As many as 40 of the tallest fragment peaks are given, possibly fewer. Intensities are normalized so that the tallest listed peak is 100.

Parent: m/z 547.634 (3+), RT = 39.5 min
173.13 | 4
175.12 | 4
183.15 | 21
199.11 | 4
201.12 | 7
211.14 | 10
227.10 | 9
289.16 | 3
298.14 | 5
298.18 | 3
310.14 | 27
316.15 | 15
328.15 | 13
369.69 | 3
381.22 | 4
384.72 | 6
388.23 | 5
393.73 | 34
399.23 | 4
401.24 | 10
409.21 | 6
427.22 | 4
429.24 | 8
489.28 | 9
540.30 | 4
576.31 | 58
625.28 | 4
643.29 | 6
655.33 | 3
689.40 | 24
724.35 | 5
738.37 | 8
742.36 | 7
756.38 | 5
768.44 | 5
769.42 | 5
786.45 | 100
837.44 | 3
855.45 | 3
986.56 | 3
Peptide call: LSDIPETVPLSTVNR
Est. probability: 0.99
Modified residues: none
Elemental formula: C71H121N19O25
Theoretical neutral mass: 1639.8781 Da
Intensity explained: 92%
Cleavages seen: 12 of 14
Source protein: 3-ketoacyl-CoA thiolase, peroxisomal (ACAA1, P09110)
Species: Homo sapiens
Neutral mass: 1639.880 Da
Fragment matches:
173.13 | 4 (a(2))
175.12 | 4 (y(1))
183.15 | 21 (internal-IP-CO)
199.11 | 4 (internal-PE-CO)
201.12 | 7 (b(2))
211.14 | 10 (internal-IP)
227.10 | 9 (internal-PE)
289.16 | 3 (y(2))
298.14 | 5 (b(3)-H2O)
298.18 | 3 (internal-TVP)
310.14 | 27 (internal-PET-H2O)
316.15 | 15 (b(3))
328.15 | 13 (internal-PET)
369.69 | 3 (unassigned)
381.22 | 4 (unassigned)
384.72 | 6 (y(7)-H2O++)
388.23 | 5 (y(3))
393.73 | 34 (y(7)++)
399.23 | 4 (internal-PLST)
401.24 | 10 (a(4))
409.21 | 6 (unassigned)
427.22 | 4 (internal-PETV)
429.24 | 8 (b(4))
489.28 | 9 (y(4))
540.30 | 4 (unassigned)
576.31 | 58 (y(5))
625.28 | 4 (unassigned)
643.29 | 6 (unassigned)
655.33 | 3 (b(6))
689.40 | 24 (y(6))
724.35 | 5 (unassigned)
738.37 | 8 (b(7)-H2O)
742.36 | 7 (unassigned)
756.38 | 5 (b(7))
768.44 | 5 (y(7)-H2O)
769.42 | 5 (y(7)-NH3)
786.45 | 100 (y(7))
837.44 | 3 (b(8)-H2O)
855.45 | 3 (b(8))
986.56 | 3 (y(9))

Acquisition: Sample: Homo sapiens. Fragmentation was carried out by HCD.